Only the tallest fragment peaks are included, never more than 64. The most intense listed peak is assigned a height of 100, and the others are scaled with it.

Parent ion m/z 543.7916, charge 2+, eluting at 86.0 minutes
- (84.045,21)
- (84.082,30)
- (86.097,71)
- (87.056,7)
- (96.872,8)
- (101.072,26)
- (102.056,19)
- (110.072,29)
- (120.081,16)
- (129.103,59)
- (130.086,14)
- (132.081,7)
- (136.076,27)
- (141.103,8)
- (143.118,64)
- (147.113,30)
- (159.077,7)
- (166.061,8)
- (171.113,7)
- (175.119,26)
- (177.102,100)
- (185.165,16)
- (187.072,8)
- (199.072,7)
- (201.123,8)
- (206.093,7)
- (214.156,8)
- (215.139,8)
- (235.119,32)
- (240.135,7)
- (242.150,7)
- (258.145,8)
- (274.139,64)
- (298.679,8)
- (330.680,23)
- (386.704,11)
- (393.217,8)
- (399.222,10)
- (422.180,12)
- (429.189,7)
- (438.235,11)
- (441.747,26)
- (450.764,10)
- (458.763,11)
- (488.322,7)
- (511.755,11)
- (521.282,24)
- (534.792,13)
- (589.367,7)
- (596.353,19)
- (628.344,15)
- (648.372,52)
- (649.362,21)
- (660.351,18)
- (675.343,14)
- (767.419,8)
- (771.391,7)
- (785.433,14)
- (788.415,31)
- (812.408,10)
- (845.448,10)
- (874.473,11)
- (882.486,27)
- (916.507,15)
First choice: no peptide assigned

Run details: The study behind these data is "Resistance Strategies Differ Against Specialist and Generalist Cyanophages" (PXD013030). Recorded for this sample: organism: Synechococcus; treatment: cyanophage infection. Peptides were generated by digestion with trypsin. The instrument was Q Exactive, and the fragmentation method was HCD.